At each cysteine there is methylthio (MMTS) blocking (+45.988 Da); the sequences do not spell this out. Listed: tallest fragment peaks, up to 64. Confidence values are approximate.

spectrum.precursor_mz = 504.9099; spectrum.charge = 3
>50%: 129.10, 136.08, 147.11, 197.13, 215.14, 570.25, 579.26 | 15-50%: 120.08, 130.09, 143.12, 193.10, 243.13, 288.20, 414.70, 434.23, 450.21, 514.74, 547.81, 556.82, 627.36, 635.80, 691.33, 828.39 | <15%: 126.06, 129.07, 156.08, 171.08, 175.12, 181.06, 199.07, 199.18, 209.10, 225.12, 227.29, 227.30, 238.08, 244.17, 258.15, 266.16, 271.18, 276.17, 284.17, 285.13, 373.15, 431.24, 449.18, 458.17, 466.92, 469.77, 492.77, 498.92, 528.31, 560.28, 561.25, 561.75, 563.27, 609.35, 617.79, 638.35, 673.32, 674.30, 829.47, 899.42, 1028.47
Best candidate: ELLEEAHQETGEK, 0.99
PTMs: none | Formula: C63H101N17O26 | Monoisotopic mass: 1511.7104 Da | Precursor mass error: -1.6 ppm | Explained intensity: 50%
Matched peaks: y1-H2O = 129.10, y1-NH3 = 130.09, y1 = 147.11, y4-NH3^2 = 209.10, a2 = 215.14, b2-H2O = 225.12, b2 = 243.13, y2-H2O = 258.15, y7^2 = 414.70, y4 = 434.23, y8^2 = 450.21, y9^2 = 514.74, y5 = 563.27, y10-H2O^2 = 570.25, y10^2 = 579.26, y11^2 = 635.80, y6-H2O = 673.32, y6-NH3 = 674.30, y6 = 691.33, y7 = 828.39, y8 = 899.42, y9 = 1028.47

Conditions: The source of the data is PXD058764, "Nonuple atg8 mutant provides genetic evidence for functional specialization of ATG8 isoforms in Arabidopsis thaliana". organism=Arabidopsis thaliana. Recorded for this sample: strain: Col-0; material: seedlings, 7-day-old; extract: streptavidin pull-down of biotinylated proteins, on-bead trypsin digest. Proteolytic enzyme: trypsin. The measurements used Orbitrap Exploris 480 as the mass spectrometer and HCD for fragmentation.